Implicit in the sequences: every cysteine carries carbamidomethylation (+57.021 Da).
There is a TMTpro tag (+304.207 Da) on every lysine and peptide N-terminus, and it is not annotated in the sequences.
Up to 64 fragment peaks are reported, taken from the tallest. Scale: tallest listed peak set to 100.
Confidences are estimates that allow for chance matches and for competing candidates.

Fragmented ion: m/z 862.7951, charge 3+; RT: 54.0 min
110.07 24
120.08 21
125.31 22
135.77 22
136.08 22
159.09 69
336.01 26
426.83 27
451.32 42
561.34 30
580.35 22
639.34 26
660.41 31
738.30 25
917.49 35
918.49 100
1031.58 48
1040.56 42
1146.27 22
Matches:
- GAQVEEIWSLEPESFEK: 90%
PTMs: only the fixed ones | Formula: C105[13C]14H182N22[15N]4O37 | Monoisotopic mass: 2585.3510 Da | Explained intensity: 58% | Taxon: Mus musculus | Neutral mass: 2585.363 Da | Order not shown by the fragments: G1-Q3, W8-E11, P12-E16
Peak labels: 120.08 imm(F) | 159.09 imm(W) | 451.32 y1 | 561.34 b3 | 660.41 b4 | 918.49 b6 | 1031.58 b7 | 1040.56 y6

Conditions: Species of origin: Mus musculus. Sample details: material: medial prefrontal cortex. The sample was digested using trypsin. Instrument used: Orbitrap Fusion Lumos.